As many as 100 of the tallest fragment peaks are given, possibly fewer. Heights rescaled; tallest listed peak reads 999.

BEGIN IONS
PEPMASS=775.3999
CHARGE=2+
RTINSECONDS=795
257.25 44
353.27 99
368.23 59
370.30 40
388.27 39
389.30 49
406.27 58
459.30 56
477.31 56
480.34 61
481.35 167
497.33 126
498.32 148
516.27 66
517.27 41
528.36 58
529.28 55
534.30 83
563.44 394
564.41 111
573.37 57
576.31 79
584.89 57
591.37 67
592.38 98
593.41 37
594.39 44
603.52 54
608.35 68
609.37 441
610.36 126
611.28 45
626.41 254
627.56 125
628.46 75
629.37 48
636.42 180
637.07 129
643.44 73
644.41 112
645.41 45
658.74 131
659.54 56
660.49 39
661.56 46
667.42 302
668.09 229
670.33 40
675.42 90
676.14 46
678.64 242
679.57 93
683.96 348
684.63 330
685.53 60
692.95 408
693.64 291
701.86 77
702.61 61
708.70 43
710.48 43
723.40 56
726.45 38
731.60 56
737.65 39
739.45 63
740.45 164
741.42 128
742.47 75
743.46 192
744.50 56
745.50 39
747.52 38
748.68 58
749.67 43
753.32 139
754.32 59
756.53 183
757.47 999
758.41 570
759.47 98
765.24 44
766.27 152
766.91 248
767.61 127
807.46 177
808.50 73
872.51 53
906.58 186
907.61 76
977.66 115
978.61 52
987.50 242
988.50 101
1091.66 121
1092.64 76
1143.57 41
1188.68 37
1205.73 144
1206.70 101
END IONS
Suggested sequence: SEKNNAVEDRKLF, 99%
PTMs: none
Calculated monoisotopic mass: 1548.7896 Da
Source protein: CUGBP Elav-like family member 1 (CELF1, Q92879)
Measured neutral mass: 1548.785 Da
Annotation: {"389.30": "y3-H2O", "459.30": "b4", "563.44": "y4", "564.41": "y4 isotope", "573.37": "b5", "626.41": "b6-H2O", "627.56": "b6-H2O isotope", "636.42": "b11^2+", "644.41": "b6", "645.41": "b6 isotope", "667.42": "y11^2+", "692.95": "b12^2+", "726.45": "b7-NH3", "743.46": "b7", "744.50": "b7 isotope", "766.27": "prec-H2O^2+", "807.46": "y6", "808.50": "y6 isotope", "872.51": "b8", "906.58": "y7", "907.61": "y7 isotope", "977.66": "y8", "978.61": "y8 isotope", "987.50": "b9", "988.50": "b9 isotope", "1091.66": "y9", "1092.64": "y9 isotope", "1143.57": "b10", "1188.68": "y10-NH3", "1205.73": "y10", "1206.70": "y10 isotope"}

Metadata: Taxonomy: Homo sapiens. The study asks how phosphorylation controls the stability of the RNA-binding protein CELF1 during epithelial-to-mesenchymal transition of breast epithelial cells. GFP-tagged CELF1 was expressed in MCF-10A cells treated with TGF-beta and the proteasome inhibitor MG-132, pulled down with GFP-trap, gel-purified and digested separately with trypsin or chymotrypsin to map post-translational modification sites. Sample conditions: strain: MCF-10A; material: cells, GFP-CELF1 immunoprecipitate gel band; genotype: overexpression of GFP-tagged wild-type CELF1; extract: chymotrypsin digest. Digestion: chymotrypsin. The measurements used Orbitrap Fusion Lumos as the mass spectrometer and CID for fragmentation. Fragments were measured at unit resolution, so match them within 0.5 m/z.